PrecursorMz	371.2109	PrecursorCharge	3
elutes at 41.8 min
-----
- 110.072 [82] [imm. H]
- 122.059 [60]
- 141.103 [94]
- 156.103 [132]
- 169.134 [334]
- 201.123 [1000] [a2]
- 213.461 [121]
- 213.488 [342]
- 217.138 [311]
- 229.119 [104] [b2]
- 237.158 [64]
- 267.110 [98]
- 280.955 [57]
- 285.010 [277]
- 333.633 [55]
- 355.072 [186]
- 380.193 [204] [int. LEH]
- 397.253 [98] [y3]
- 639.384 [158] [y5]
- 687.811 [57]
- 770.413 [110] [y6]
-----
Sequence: DIIMLEHIK (high, 99%)
Calculated monoisotopic mass: 1110.6107 Da
Error: +0.1 ppm
Matched intensity: 45%
Backbone bonds with an ion: 4 of 8
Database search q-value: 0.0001
Organism: Mycobacterium tuberculosis
Precursor neutral mass: 1110.611 Da

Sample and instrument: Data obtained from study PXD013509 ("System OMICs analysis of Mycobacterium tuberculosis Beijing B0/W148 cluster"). This one is from Mycobacterium tuberculosis. Digestion of the proteins employed trypsin. Data were collected on Q Exactive.